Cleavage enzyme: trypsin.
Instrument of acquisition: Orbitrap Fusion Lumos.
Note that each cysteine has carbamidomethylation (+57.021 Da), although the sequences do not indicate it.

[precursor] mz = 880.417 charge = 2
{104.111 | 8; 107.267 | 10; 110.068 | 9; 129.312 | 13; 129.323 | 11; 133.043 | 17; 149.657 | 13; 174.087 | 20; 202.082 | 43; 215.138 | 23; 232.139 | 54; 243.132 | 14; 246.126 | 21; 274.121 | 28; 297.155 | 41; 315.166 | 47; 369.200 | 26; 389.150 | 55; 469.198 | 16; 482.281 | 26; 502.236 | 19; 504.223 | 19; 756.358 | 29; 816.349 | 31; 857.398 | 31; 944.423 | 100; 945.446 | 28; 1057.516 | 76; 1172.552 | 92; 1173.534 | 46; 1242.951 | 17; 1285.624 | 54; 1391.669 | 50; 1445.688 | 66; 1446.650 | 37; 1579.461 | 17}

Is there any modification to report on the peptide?
No, none.

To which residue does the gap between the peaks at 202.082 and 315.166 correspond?
Taking the difference yields 113.084, in agreement with leucine or isoleucine (L/I), residue mass 113.084.

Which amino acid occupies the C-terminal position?
It is arginine (R).

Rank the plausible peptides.
NSICLDLSTNCLHGR
Conf.: 0.99

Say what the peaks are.
110.068 = immonium H, 133.043 = immonium C(cam), 174.087 = a_2, 202.082 = b_2, 232.139 = y_2, 246.126 = internal-IC-CO, 274.121 = internal-IC, 297.155 = b_3-H2O, 315.166 = b_3, 369.200 = y_3, 389.150 = internal-CLD, 482.281 = y_4, 756.358 = y_6, 857.398 = y_7, 944.423 = y_8, 1057.516 = y_9, 1172.552 = y_10, 1285.624 = y_11, 1445.688 = y_12

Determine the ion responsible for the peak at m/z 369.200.
m/z 369.200: y_3, the last 3 residues (HGR), charge 1+.

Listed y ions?
y2, y3, y4, y6, y7, y8, y9, y10, y11 and y12.

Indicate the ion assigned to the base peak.
The ion observed at m/z 944.423 is y_8. It represents the last 8 residues (STNCLHGR), charge 1+.

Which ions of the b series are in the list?
b2 and b3.